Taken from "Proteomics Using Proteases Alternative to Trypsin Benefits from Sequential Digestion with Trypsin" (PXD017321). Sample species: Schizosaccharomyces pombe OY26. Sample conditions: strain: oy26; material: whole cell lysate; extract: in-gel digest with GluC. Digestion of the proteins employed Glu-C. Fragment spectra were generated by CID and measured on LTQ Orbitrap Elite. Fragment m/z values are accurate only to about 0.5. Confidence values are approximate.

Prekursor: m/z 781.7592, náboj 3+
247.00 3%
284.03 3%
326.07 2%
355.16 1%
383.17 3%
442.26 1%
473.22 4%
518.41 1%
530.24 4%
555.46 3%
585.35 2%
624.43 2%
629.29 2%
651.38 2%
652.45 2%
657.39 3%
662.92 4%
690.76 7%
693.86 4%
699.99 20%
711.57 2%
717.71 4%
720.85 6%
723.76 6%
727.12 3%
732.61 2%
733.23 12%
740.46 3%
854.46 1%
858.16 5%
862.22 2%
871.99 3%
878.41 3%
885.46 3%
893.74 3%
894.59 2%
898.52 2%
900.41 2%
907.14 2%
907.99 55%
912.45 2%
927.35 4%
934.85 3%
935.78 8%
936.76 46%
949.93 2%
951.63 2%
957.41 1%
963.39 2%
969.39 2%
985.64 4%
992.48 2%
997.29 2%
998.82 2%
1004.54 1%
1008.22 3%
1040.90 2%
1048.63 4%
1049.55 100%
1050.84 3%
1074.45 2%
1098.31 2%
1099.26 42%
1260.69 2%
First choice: LSKLLGKPVKFLDDC(+57.02)VGPEVE
Estimated probability: 0.99
Mods: carbamidomethylation on C15; Monoisotopic mass: 2342.2556 Da; Precursor error: +0.1 ppm; Cleavages seen: 10 of 20; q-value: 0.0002; Organism: Schizosaccharomyces pombe; Precursor neutral mass: 2342.256 Da; Order taken from the database: L1-K3, G6-K7, P8-V9, K10-L12, D13-V16, P18-E19
Annotated peaks: 1049.55 is b(19)++, 907.99 is b(16)++, 936.76 is b(9)+, 699.99 is b(19)+++, 733.23 is b(20)+++, 935.78 is b(17)++, 662.92 is b(12)++, 530.24 is y(5)+, 473.22 is y(4)+, 1008.22 is y(18)++, 555.46 is b(5)+, 740.46 is b(7)+, 247.00 is y(2)+, 951.63 is y(17)++